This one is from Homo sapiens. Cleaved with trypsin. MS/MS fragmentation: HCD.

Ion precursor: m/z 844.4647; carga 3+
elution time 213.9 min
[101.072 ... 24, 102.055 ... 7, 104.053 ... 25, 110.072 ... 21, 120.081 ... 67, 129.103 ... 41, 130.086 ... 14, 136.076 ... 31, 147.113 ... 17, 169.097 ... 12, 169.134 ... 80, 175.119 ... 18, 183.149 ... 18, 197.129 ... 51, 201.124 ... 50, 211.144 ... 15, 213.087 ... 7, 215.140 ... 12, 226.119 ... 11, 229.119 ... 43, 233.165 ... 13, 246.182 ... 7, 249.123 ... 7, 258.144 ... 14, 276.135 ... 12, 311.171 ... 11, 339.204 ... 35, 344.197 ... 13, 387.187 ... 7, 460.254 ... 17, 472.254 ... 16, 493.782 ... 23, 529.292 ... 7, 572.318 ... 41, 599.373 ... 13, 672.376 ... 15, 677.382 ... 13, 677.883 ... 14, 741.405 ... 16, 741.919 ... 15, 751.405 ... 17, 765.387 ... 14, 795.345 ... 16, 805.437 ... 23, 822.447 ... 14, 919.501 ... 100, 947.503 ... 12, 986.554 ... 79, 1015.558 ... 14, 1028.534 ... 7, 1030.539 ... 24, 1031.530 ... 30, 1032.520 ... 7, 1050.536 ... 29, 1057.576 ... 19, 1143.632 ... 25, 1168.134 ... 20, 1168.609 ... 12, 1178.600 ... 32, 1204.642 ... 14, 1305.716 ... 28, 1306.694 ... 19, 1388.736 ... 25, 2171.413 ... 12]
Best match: PVFQPVHPIQPIQMPAFTTVQR
Match confidence: 0.99
Mods: none; Elemental formula: C118H183N31O29S; Calculated mass: 2530.3519 Da; Backbone bonds with an ion: 12 of 21; From protein: CCR4-NOT transcription complex subunit 10 (CNOT10, Q9H9A5); Residues: 722-743; Species: Homo sapiens; Precursor neutral mass: 2530.372 Da; Order not shown by the fragments: P1-V2, P5-H7, P8-I9, P11-I12, F17-Q21
Ion assignments:
175.119  y1
751.405  y6
822.447  y7
919.501  y8
460.254  y8 2+
1050.536  y9
1178.600  y10
1388.736  y12
1168.134  y20 2+
197.129  b2
344.197  b3
472.254  b4
805.437  b7
1015.558  b9
1143.632  b10
572.318  b10 2+
677.382  b12 2+
741.405  b13 2+
1032.520  y9-H2O
169.134  a2
169.097  internal PA
183.149  internal PI-CO
201.124  internal TV
211.144  internal PI
226.119  internal QP
249.123  internal FT
276.135  internal FQ
339.204  internal PIQ
101.072  immonium Q
104.053  immonium M
110.072  immonium H
120.081  immonium F
677.883  b12 2+ isotope